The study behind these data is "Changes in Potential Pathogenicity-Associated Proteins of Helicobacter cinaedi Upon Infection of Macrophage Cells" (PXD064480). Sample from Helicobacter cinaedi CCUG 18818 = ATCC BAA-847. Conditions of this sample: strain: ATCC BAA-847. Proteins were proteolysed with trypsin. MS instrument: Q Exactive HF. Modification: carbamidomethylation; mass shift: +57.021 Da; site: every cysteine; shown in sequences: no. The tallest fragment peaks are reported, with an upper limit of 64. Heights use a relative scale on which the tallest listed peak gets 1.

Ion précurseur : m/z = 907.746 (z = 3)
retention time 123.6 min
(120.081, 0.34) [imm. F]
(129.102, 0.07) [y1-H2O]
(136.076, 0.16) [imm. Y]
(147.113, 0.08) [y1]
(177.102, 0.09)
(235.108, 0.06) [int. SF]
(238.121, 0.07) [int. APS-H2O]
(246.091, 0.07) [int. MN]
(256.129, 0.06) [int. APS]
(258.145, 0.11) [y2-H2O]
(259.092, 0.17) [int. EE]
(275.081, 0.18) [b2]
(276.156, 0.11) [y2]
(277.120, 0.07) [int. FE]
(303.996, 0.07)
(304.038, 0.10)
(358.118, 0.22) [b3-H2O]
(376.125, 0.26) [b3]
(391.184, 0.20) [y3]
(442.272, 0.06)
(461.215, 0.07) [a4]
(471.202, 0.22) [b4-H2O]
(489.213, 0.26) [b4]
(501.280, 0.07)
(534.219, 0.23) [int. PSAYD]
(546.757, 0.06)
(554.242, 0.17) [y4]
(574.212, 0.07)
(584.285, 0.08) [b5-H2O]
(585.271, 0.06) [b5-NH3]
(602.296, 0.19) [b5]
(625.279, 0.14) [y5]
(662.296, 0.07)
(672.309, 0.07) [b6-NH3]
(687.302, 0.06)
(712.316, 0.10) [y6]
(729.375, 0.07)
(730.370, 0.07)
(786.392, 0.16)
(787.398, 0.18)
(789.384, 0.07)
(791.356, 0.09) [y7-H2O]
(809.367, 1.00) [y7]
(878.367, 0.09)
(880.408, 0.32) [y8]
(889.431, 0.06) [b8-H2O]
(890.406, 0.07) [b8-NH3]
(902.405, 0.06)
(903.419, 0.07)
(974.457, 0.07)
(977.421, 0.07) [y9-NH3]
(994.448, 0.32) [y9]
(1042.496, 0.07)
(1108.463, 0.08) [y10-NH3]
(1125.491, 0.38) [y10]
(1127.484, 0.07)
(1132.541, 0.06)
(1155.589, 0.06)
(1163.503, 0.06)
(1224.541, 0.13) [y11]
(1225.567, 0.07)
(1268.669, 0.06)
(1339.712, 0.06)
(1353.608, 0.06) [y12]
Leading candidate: CNTLISFAQGFEEVMNAPSAYDEK (confident)
Formula: C118H177N29O41S2
Theoretical neutral mass: 2720.2098 Da
Matched intensity: 76%
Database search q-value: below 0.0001
Protein match: Glutamate--tRNA ligase (gltX, A0AAI8QFC2)
Organism: Helicobacter cinaedi